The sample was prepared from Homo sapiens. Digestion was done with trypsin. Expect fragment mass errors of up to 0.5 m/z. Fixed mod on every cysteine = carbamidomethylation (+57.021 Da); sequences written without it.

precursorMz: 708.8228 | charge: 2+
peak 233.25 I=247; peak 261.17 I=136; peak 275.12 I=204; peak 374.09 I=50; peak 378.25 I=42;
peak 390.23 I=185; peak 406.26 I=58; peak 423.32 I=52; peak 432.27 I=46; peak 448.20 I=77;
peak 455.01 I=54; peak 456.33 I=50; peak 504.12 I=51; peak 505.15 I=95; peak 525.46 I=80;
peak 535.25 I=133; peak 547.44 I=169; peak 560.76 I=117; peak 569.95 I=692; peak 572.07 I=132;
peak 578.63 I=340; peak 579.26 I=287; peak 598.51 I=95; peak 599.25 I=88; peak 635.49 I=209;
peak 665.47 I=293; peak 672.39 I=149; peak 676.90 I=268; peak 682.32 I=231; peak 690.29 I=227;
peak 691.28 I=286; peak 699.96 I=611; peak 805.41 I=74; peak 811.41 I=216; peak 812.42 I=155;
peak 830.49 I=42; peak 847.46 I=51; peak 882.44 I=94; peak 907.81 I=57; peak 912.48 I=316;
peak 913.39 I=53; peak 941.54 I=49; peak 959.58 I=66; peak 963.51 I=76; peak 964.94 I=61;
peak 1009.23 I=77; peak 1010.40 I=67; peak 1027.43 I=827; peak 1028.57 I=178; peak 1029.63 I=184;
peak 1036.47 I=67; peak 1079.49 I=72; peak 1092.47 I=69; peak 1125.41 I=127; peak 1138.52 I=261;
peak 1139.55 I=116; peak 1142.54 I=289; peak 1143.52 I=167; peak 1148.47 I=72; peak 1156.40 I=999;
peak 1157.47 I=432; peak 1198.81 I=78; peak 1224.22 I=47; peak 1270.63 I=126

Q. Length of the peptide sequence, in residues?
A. 12 residues in total.

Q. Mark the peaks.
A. y3 = 275.12, y5 = 535.25, y6 = 682.32, y7 = 811.41, y7^2+ = 406.26, y8 = 912.48, y9 = 1027.43, y10 = 1156.40, y10^2+ = 578.63, y11^2+ = 635.49, b2 = 261.17, b3 = 390.23, b7 = 882.44, b9 = 1142.54, b11 = 1270.63, y10-H2O = 1138.52, y10-H2O^2+ = 569.95, a2 = 233.25, b4 or y9-H2O^2+ = 505.15, parent-H2O^2+ = 699.96, y8 isotope = 913.39, y9 isotope = 1028.57, y10-H2O isotope = 1139.55, b9 isotope = 1143.52, y10 isotope = 1157.47

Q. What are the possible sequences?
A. FIEDTEM(ox)M(ox)IGAK
ID confidence: very high

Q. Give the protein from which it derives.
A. Sodium- and chloride-dependent neutral and basic amino acid transporter B(0+) (SLC6A14, Q9UN76), residues 506 to 517.